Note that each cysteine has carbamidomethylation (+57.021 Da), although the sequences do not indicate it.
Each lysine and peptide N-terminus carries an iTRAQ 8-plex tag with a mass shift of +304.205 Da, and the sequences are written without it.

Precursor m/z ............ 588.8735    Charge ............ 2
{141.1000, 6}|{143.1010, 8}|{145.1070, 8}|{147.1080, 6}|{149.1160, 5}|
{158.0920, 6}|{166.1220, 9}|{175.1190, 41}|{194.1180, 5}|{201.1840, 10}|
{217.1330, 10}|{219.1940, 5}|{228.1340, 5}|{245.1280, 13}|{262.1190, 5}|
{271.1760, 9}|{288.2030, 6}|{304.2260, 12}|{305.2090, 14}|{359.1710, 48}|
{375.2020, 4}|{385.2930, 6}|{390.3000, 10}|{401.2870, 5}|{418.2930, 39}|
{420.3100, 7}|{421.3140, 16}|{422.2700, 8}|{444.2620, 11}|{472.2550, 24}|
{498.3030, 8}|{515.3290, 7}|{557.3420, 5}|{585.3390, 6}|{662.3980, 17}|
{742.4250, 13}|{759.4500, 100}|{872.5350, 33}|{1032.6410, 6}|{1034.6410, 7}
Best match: IPFNLLR
Posterior probability: 0.99
Alternatives: nothing close
Modifications: only the fixed ones; Chemical formula: C49[13C]7H93N14[15N]O12; Precursor mass error: -0.8 ppm; Matched intensity: 67%; Cleavages seen: 6 of 6; Observed mass: 1175.732 Da; Residues whose order the peaks leave open: none
Peak identities:
- 158.0920: y1-NH3
- 175.1190: y1
- 217.1330: internal-PF-CO
- 228.1340: internal-NL
- 245.1280: internal-PF
- 262.1190: internal-FN
- 271.1760: y2-NH3
- 288.2030: y2
- 359.1710: internal-PFN
- 375.2020: internal-FNL
- 390.3000: a1
- 401.2870: y3
- 418.2930: b1
- 472.2550: internal-PFNL
- 498.3030: y4-NH3
- 515.3290: y4
- 585.3390: internal-PFNLL
- 662.3980: y5
- 742.4250: y6-NH3
- 759.4500: y6

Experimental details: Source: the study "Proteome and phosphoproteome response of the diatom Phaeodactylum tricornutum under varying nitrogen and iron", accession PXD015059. The sample was prepared from Phaeodactylum tricornutum. Conditions of this sample: material: cells. Peptides were generated by digestion with trypsin. Instrument = LTQ Orbitrap Velos.